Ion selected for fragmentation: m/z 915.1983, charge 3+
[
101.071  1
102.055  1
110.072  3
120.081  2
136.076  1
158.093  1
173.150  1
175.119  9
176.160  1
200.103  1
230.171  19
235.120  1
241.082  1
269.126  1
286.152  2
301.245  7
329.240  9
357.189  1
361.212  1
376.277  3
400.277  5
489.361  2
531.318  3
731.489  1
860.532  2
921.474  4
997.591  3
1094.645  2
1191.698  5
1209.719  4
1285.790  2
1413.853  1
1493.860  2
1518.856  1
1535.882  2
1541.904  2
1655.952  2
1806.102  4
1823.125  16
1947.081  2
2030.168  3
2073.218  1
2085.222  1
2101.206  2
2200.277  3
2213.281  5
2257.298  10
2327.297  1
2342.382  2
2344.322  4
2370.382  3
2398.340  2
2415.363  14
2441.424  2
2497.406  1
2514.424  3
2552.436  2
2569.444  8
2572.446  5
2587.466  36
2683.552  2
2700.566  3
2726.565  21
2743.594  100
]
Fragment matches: y1 (175.12), y16 (1823.13), y18 (2085.22), y20 (2213.28), y21 (2344.32), y22 (2415.36), b1 (329.24), b2 (400.28), b3 (531.32), b7 (921.47), b10 (1535.88), b16 (2030.17), b17 (2101.21), b18 (2200.28), b19 (2257.30), b20 (2370.38), b21 (2441.42), y1-NH3 (158.09), y2-NH3 (286.15), y3-NH3 (357.19), y12-NH3 (1094.65), y13-NH3 (1191.70), y16-NH3 (1806.10), y21-NH3 (2327.30), y22-NH3 (2398.34), b10-NH3 (1518.86), b22-NH3 (2552.44), a1 (301.25), a17 (2073.22), a20 (2342.38), p (2743.59), AAG internal (200.10), immonium Q (101.07), immonium F (120.08), whole tag (230.17)
Proposed sequence: [TMT6plex]-VAMGAFDK[TMT6plex]TRPVVAAGAVGLAQR
Est. probability: 0.99
PTMs: a TMT 6/10/11-plex tag on the N-terminus and a TMT 6/10/11-plex tag on K8; Molecular formula: C116[13C]8H209N33[15N]2O32S; Calculated mass: 2742.5733 Da; Precursor error: -0.1 ppm; Intensity explained: 68%; Bond coverage: 13 of 22; Protein: Medium-chain specific acyl-CoA dehydrogenase, mitochondrial (ACADM, P11310); Position in protein: 272-294; Species: Homo sapiens; Observed mass: 2742.573 Da; Stretches of unproven order: G4-A5, F6-D7, K8-R10, P11-G16

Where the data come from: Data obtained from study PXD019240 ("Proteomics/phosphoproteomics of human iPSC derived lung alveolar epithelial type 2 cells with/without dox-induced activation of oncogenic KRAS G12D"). Biological source: Homo sapiens. Experimental condition: strain: iPSC line with NKX2-1 GFP and SFTPC tdTomato reporters; material: iPSC-derived alveolar epithelial type 2 cells; genotype: doxycycline-inducible KRAS G12D in AAVS1; extract: whole proteome; tmt mix: doxycycline vs vehicle. The sample was digested using trypsin. Instrument: Q Exactive HF-X. Where isotope peaks gave a fragment's charge, it was converted to its singly charged m/z.